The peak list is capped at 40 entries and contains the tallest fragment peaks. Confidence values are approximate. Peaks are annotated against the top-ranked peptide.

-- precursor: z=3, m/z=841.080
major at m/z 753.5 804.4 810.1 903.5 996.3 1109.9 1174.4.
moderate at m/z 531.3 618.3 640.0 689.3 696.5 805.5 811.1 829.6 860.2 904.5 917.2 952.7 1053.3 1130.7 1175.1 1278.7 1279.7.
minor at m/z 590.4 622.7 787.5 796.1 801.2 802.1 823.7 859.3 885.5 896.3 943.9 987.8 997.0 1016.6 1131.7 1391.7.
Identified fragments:
531.3 → y4+
618.3 → y5+ +S
689.3 → y6+ +A
804.4 → y7+ +D
903.5 → y8+ +V
1016.6 → y9+ +I
1130.7 → y10+ +N
622.7 → y11++ +I
896.3 → b7+
590.4 → b10++ +PDA
1278.7 → b11+ +V
640.0 → b11++
1391.7 → b12+ +I
696.5 → b12++
753.5 → b13++ +N
810.1 → b14++ +I
859.3 → b15++ +V
917.2 → b16++ +D
952.7 → b17++ +A
996.3 → b18++ +S
1053.3 → b19++ +N
1109.9 → b20++ +I
1174.4 → b21++ +E
787.5 → y7-NH3+
885.5 → y8-H2O+
805.5 → y7+ isotope
904.5 → y8+ isotope
1131.7 → y10+ isotope
1279.7 → b11+ isotope
Best match: NFM(+31.99)LDDKPDAVINIVDASNIER [0.75]

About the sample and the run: This one is from Clostridioides difficile 050-P50-2011. Conditions of this sample: material: cells (cytoplasmic proteome); genotype: wild type; treatment: low iron; dose: 0.2 µM iron; time: exponential growth phase; medium: Clostridium difficile minimal medium (CDMM). The protease here was trypsin. Spectra from LTQ Orbitrap Elite, fragmentation method CID. The fragment scans are low resolution (about ±0.5 m/z).